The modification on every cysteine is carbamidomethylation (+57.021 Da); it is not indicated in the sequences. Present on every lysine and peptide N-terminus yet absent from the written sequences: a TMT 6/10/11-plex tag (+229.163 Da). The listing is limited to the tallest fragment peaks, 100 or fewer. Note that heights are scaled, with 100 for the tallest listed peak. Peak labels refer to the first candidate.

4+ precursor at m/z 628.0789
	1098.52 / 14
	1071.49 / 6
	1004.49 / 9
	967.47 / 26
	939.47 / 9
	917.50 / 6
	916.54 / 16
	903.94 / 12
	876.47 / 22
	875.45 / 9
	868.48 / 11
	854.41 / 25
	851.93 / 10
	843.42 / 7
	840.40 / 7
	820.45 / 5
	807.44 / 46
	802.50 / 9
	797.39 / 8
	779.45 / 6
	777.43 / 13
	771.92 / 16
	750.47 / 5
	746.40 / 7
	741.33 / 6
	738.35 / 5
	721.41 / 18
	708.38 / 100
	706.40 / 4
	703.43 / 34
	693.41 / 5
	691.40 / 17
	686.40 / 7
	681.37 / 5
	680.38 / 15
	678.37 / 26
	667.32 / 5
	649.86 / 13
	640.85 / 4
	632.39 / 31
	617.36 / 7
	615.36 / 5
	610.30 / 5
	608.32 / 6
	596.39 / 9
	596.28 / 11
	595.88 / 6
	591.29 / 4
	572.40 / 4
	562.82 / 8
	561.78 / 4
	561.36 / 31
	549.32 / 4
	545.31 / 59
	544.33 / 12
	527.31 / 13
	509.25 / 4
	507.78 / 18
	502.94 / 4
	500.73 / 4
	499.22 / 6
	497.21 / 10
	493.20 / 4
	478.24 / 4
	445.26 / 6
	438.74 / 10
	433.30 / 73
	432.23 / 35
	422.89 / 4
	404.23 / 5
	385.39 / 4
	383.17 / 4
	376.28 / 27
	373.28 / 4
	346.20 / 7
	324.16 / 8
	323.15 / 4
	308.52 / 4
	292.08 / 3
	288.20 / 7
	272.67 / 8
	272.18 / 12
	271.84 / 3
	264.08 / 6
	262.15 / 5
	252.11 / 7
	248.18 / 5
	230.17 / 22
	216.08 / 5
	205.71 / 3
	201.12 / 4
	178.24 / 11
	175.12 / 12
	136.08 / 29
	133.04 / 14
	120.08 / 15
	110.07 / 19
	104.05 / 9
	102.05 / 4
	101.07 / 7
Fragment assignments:
m/z 376.28: y1
m/z 433.30: y2
m/z 561.36: y3
m/z 632.39: y4
m/z 703.43: y5
m/z 802.50: y6
m/z 916.54: y7
m/z 527.31: y8^2
m/z 562.82: y9^2
m/z 649.86: y11^2
m/z 706.40: y12^2
m/z 771.92: y13^2
m/z 851.93: y14^2
m/z 432.23: b2
m/z 545.31: b3
m/z 708.38: b4
m/z 807.44: b5
m/z 967.47: b6
m/z 1098.52: b7
m/z 797.39: b12^2
m/z 854.41: b13^2
m/z 903.94: b14^2
m/z 544.33: y3-17
m/z 272.67: y3-17^2
m/z 615.36: y4-17
m/z 686.40: y5-17
m/z 640.85: y11-18^2
m/z 843.42: y14-17^2
m/z 680.38: a4
m/z 779.45: a5
m/z 201.12: internal IS
m/z 252.11: internal HN
m/z 264.08: internal CM-28
m/z 292.08: internal CM
m/z 323.15: internal AHN
m/z 383.17: internal SSAH
m/z 101.07: Imm-Q
m/z 104.05: Imm-M
m/z 110.07: Imm-H
m/z 133.04: Imm-C(cam)
m/z 136.08: Imm-Y
m/z 230.17: tag ion
Peptide: SDIYVCMISSAHNVAAQGK (0.99)
Elemental formula: C102[13C]8H179N27[15N]2O33S2 | Error: -0.2 ppm | Intensity explained: 65% | Bonds covered: 16 of 18 | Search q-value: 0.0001 | Protein match: Rab GDP dissociation inhibitor (GDI2, A0ABI7Y7N5) | Residues: 330-348 | Organism: Felis catus | Measured neutral mass: 2508.286 Da | Residues the ladder does not order: S1-D2

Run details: Species sampled: Felis catus. The sample: material: kidney medulla. Protease used: trypsin. The experiment used Orbitrap Fusion Lumos as its mass spectrometer.